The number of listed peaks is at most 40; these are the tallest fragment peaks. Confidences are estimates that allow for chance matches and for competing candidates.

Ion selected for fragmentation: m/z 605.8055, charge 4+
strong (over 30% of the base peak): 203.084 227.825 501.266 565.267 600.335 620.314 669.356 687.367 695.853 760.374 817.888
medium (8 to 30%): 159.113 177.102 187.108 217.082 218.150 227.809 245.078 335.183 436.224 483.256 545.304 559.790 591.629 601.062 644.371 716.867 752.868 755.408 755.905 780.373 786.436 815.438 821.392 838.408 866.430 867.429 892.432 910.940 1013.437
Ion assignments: 218.150 = y2, 436.224 = y4, 565.267 = y5, 866.430 = y8, 695.853 = y13 2+, 760.374 = y14 2+, 817.888 = y15 2+, 867.429 = y16 2+, 910.940 = y17 2+, 501.266 = b5, 600.335 = b6, 687.367 = b7, 786.436 = b8, 483.256 = b5-H2O, 669.356 = b7-H2O, 335.183 = b7-H2O 2+, 159.113 = int VS-CO, 187.108 = int VS, 203.084 = int MA, 217.082 = int DT, 245.078 = int DE
ID: KGDVTVSVDEGVRPDTTVESMAK
Certainty: probable, 90%
Monoisotopic mass: 2419.1901 Da | Precursor error: +1.2 ppm | Bond coverage: 10 of 22

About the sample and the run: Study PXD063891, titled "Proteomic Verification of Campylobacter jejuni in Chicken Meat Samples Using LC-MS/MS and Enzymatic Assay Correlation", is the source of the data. Conditions of this sample: material: bacterial colonies isolated from retail chicken meat; medium: selective agar, microaerobic, 37 °C; extract: whole-cell lysate, in-gel trypsin digest. Proteolytic enzyme: trypsin. Measured on Orbitrap Exploris 240.